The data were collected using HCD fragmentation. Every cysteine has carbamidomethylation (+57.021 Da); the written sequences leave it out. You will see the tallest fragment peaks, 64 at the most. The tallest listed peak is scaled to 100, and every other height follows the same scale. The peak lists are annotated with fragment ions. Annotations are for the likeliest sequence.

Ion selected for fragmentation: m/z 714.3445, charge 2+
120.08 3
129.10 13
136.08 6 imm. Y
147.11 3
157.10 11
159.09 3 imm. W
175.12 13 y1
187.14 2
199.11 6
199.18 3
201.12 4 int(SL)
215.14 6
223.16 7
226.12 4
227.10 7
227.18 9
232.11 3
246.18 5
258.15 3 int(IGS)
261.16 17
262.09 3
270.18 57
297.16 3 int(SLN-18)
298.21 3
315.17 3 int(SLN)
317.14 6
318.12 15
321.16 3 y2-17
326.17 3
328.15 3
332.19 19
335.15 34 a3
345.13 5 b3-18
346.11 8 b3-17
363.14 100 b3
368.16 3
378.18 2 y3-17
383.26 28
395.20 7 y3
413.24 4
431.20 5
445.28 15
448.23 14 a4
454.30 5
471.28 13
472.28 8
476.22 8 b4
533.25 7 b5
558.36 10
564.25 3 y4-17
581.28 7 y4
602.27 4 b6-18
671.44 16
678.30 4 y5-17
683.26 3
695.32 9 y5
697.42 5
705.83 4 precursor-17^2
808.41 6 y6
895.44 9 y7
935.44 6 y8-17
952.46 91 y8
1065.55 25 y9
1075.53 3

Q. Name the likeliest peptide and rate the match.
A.
* [Gln->pyro-Glu]-QNHIGSLNWGYR	99%

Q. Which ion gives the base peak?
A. m/z 363.14 is due to b3, that is, the first 3 residues (QNH), charge 1+.